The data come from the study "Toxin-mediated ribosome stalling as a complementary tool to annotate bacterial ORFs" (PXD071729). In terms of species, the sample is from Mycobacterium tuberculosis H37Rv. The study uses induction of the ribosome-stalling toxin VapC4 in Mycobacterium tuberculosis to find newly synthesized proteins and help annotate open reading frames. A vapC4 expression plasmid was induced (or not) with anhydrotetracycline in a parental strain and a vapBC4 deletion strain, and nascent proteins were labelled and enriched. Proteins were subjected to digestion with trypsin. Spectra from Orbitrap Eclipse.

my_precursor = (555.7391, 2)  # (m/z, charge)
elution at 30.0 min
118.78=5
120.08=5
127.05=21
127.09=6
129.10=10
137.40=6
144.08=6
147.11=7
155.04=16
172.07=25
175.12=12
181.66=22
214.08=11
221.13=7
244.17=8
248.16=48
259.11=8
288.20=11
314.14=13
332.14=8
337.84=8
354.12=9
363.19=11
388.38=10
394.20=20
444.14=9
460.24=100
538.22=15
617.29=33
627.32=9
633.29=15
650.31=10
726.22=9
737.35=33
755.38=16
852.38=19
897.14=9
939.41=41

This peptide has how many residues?
Residues: 10.

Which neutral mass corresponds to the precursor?
1109.464 Da, which is the difference m/z − 1.00728 multiplied by 2.

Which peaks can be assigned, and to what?
129.10: y1-H2O, 144.08: a2, 147.11: y1, 155.04: b2-NH3, 172.07: b2, 248.16: y2, 259.11: b3, 314.14: int(PDT), 363.19: y3, 444.14: b5-NH3, 460.24: y4, 633.29: y5-NH3, 650.31: y5, 737.35: y6, 852.38: y7, 939.41: y8

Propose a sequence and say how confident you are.
GNSDSW[+3.9949]PDTK
Assignment confidence: fairly confident, 90%

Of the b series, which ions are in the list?
b2 and b3.